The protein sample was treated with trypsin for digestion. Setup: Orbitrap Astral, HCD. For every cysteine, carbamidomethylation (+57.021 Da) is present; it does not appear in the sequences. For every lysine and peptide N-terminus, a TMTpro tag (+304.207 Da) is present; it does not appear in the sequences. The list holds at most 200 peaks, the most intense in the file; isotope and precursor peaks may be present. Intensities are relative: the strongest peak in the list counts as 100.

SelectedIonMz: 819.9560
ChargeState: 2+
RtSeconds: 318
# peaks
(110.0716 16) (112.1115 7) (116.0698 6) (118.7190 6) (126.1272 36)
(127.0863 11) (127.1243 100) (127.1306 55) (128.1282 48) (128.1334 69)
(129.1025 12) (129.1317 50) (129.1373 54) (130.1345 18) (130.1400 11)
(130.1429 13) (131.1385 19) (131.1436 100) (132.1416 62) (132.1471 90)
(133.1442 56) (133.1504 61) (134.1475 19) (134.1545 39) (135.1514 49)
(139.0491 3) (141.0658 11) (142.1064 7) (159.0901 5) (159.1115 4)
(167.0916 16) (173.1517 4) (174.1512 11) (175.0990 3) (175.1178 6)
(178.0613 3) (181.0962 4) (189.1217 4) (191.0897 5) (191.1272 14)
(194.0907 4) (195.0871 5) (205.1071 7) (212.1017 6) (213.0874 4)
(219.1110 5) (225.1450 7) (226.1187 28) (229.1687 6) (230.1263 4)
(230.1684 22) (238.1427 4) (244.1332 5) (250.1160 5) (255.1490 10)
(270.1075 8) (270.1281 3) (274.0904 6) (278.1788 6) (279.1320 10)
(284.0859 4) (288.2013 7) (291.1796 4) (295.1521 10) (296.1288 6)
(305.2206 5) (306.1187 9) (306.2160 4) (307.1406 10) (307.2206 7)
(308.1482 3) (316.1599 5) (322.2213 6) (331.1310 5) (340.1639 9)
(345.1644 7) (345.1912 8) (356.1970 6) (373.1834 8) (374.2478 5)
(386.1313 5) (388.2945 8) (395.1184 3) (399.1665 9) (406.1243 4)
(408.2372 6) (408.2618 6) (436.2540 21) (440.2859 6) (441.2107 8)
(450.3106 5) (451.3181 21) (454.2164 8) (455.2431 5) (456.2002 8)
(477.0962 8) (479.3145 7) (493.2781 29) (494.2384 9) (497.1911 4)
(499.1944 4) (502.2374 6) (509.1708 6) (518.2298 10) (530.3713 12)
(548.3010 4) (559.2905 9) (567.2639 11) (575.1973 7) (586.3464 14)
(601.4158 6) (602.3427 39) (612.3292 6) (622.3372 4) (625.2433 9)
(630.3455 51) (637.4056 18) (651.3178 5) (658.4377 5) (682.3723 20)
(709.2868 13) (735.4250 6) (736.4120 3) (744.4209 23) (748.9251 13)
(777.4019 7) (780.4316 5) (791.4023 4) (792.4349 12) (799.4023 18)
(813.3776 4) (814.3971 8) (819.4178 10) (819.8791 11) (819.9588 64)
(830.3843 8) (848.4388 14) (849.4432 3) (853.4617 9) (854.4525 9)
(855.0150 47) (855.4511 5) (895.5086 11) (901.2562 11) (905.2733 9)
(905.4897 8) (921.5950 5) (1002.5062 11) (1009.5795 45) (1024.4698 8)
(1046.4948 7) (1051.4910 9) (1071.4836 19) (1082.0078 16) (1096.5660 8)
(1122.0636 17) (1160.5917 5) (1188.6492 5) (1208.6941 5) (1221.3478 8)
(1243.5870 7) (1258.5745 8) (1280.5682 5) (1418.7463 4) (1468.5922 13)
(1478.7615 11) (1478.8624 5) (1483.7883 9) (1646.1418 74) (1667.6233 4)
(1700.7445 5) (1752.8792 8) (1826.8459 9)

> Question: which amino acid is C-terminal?
Lysine (K)

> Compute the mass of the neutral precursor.
The m/z less the proton mass (1.00728), all multiplied by 2, is 1637.897 Da.

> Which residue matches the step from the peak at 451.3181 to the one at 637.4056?
For a gap of 186.0875, the match is tryptophan (W), with residue mass 186.0793.

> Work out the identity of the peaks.
451.3181 = y1+ +K, 637.4056 = y2+ +W, 1009.5795 = y5+ +PQF, 602.3427 = y7++ +GH, 436.2540 = b1+ +M, 493.2781 = b2+ +G, 630.3455 = b3+ +H, 1002.5062 = b6+ +PQF, 895.5086 = y4-NH3+, 612.3292 = b3-H2O+, 408.2618 = a1+, 819.9588 = precursor++, 110.0716 = H immonium, 159.0901 = W immonium, 126.1272 = tag reporter, 127.1243 = tag reporter, 127.1306 = tag reporter, 128.1282 = tag reporter, 128.1334 = tag reporter, 129.1317 = tag reporter, 129.1373 = tag reporter, 130.1345 = tag reporter, 130.1400 = tag reporter, 130.1429 = tag reporter, 131.1385 = tag reporter, 131.1436 = tag reporter, 132.1416 = tag reporter, 132.1471 = tag reporter, 133.1442 = tag reporter, 133.1504 = tag reporter, 134.1475 = tag reporter, 134.1545 = tag reporter, 135.1514 = tag reporter

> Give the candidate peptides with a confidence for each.
  MGHPQFWK (confidence 90%)

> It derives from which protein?
D-glutamate cyclase, mitochondrial (DGLUCY, Q7Z3D6), residues 87 to 94.

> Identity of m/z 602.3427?
m/z 602.3427 is due to y7++, that is, the last 7 residues (GHPQFWK), charge 2+.